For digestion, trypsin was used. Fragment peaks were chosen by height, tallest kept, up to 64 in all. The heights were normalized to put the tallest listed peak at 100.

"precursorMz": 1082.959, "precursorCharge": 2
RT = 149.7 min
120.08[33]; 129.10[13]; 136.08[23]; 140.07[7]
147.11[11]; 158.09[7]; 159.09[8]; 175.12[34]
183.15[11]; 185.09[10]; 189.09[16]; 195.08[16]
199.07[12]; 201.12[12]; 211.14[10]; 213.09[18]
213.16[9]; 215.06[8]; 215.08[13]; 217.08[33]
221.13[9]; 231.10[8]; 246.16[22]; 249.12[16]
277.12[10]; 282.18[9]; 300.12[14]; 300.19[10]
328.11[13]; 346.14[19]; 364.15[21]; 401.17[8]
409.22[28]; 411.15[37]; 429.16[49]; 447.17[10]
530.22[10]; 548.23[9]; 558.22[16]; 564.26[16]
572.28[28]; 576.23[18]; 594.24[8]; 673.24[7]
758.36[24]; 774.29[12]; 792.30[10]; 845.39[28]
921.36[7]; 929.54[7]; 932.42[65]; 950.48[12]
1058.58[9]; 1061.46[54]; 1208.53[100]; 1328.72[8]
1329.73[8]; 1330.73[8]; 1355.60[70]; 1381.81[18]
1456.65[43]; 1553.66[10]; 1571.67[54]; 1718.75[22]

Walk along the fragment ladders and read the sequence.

With a charge of 2+, the precursor at m/z 1082.959 amounts to 2163.903 Da as a neutral molecule.

Reading from the C-terminal end, the y series starts at water plus a proton (19.018):
y1 175.12: +156.10 = R
y2 246.16: +71.04 = A
y3 409.22: +163.06 = Y
y4 572.28: +163.06 = Y
y5 758.36: +186.08 = W
y6 845.39: +87.03 = S
y7 932.42: +87.03 = S
y8 1061.46: +129.04 = E
y9 1208.53: +147.07 = F
y10 1355.60: +147.07 = F
y11 1456.65: +101.05 = T
y12 1571.67: +115.02 = D
y13 1718.75: +147.08 = F
The last y ion falls 446.16 short of MH+, which corresponds to residues left unassigned

Start at 1.007 (a proton) and follow the b series from the N-terminus:
b2 231.10: +230.09 = a gap that fits E + T, or M + V (order open)
b4 447.17: +216.07 = a gap that fits D + T, or E + S (order open)
b5 594.24: +147.07 = F

Partial sequence: [230.09 Da][216.07 Da]FDTFFESSWYYAR.

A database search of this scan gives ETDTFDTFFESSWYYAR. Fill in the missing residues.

ET weighs 230.090, for the gap of 230.09.
DT weighs 216.075, for the gap of 216.07.
The peptide's calculated mass is 2163.906 Da.

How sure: 99%
What each peak is:
175.12,y(1)
246.16,y(2)
409.22,y(3)
572.28,y(4)
758.36,y(5)
845.39,y(6)
932.42,y(7)
1061.46,y(8)
1208.53,y(9)
1355.60,y(10)
1456.65,y(11)
1571.67,y(12)
1718.75,y(13)
231.10,b(2)
447.17,b(4)
594.24,b(5)
158.09,y(1)-NH3
1553.66,y(12)-H2O
213.09,b(2)-H2O
328.11,b(3)-H2O
429.16,b(4)-H2O
576.23,b(5)-H2O
792.30,b(7)-H2O
189.09,internal TD-CO
199.07,internal TD-H2O
217.08,internal TD
221.13,internal TF-CO
249.12,internal TF
277.12,internal FE
346.14,internal DTF-H2O
364.15,internal DTF
120.08,imm F
136.08,imm Y
159.09,imm W